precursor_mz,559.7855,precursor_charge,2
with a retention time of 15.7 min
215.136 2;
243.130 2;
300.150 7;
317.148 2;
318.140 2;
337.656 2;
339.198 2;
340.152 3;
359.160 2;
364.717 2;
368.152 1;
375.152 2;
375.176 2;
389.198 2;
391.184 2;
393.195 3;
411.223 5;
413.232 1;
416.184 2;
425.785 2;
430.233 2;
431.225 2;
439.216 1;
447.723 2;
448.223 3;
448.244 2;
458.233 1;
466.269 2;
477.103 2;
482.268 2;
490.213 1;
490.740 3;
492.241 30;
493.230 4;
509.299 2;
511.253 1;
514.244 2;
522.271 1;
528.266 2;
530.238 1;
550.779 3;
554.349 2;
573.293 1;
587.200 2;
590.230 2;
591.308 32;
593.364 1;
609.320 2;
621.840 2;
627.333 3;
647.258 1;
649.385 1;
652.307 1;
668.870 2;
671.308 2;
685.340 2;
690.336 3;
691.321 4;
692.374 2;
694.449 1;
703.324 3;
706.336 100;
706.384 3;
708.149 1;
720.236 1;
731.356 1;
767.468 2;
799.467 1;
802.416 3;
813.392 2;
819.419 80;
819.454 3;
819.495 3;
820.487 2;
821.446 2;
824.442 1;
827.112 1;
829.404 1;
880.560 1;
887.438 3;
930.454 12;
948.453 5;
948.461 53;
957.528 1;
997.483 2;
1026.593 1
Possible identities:
- GLEIDVTD(-18.01)FK - 55%
- GLEIDVT(-18.01)DFK - 35%
Too few site-determining ions to place the modification firmly.
Peak assignments, assuming the first: 492.24 [y4+], 591.31 [y5+], 706.34 [y6+], 819.42 [y7+], 948.46 [y8+], 300.15 [b3+], 413.23 [b4+], 528.27 [b5+], 627.33 [b6+], 573.29 [y5-H2O+], 930.45 [y8-H2O+], 522.27 [y9-H2O++], 609.32 [b6-H2O+], 550.78 [prec-H2O++], 215.14 [LE-CO internal], 243.13 [LE internal]

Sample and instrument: Proteins were subjected to digestion with trypsin. Fragmentation by CID; spectra measured on timsTOF Pro.